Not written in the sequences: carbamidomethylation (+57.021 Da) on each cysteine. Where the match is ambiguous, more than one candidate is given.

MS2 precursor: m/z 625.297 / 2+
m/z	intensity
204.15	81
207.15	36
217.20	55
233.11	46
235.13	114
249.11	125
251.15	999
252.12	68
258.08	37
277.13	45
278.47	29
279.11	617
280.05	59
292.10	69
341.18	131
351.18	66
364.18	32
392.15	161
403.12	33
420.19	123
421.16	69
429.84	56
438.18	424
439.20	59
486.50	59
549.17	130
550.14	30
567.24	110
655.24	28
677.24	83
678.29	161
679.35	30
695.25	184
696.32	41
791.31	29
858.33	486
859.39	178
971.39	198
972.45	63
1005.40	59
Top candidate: DYLYQEPHGK [high]
Modified residues: none | Elemental formula: C57H80N14O18 | Theoretical neutral mass: 1248.5775 Da | Matched intensity: 81% | Protein match: Spore coat protein G (cotG, P39801) | Protein's organism: Bacillus subtilis | Precursor neutral mass: 1248.579 Da | Residues the ladder does not order: D1-Y2, G9-K10
Labelled peaks:
204.15: y2
251.15: a2
279.11: b2
341.18: y3
364.18: a3
392.15: b3
420.19: y4-H2O
429.84: y7++
438.18: y4
439.20: y4 iso1
549.17: y5-H2O
567.24: y5
655.24: a5
677.24: y6-H2O
678.29: y6-NH3
679.35: y6-NH3 iso1
695.25: y6
696.32: y6 iso1
858.33: y7
859.39: y7 iso1
971.39: y8
972.45: y8 iso1

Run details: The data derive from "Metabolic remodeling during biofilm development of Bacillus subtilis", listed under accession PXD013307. The sample under study is from Bacillus subtilis subsp. subtilis NCIB 3610 = ATCC 6051 = DSM 10. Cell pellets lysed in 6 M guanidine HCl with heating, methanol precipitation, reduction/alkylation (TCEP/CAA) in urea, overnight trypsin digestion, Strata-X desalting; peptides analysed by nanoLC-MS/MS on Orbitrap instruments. Proteins were cut into peptides with trypsin. The fragments were produced by HCD. Fragment m/z values are accurate only to about 0.5.